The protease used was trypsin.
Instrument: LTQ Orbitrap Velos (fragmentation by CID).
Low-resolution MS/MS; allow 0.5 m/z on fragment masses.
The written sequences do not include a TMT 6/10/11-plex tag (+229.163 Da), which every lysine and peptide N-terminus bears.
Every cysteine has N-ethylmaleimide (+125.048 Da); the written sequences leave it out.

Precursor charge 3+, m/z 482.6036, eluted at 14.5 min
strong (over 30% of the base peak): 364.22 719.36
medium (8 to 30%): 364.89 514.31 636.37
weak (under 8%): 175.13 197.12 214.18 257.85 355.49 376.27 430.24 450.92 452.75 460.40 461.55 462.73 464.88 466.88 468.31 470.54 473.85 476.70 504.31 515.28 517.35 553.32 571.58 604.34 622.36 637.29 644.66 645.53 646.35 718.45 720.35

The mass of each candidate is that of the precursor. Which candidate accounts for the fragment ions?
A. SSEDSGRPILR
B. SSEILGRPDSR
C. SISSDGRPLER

Answer: C

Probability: 0.99
Assignments: y6²⁺ at 364.22, b5 at 719.36, b10²⁺ at 636.37, y4 at 514.31, b7²⁺ at 466.88, b5 isotope at 720.35, y1 at 175.13, prec-H2O³⁺ at 476.70, y4 isotope at 515.28